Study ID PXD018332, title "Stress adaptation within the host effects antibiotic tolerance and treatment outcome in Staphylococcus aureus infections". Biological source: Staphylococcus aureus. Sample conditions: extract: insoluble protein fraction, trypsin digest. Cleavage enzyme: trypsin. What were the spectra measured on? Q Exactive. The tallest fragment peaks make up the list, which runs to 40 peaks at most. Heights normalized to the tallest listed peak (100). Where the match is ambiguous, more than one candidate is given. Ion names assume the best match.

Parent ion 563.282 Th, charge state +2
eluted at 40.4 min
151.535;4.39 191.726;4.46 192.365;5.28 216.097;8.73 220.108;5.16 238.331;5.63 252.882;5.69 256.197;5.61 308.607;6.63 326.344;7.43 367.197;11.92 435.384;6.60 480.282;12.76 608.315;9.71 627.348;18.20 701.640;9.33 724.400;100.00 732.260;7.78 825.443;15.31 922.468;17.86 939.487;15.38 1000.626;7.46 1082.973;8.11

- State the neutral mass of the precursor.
  1124.549 Da, which is the difference m/z − 1.00728 multiplied by 2.

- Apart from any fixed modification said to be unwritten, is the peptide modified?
  No reportable modification.

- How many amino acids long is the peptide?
  Peptide length = 10 residues.

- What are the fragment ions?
  216.10	int. NT
367.20	y3
480.28	y4
627.35	y5
724.40	y6
825.44	y7
922.47	y8-NH3
939.49	y8

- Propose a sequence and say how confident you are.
  ADNTPFIGYK (near certain, 99%)

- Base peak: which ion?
  Peak m/z 724.400 -> y6: the last 6 residues (PFIGYK), charge 1+.

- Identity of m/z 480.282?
  At m/z 480.282: y4, corresponding to the last 4 residues (IGYK), charge 1+.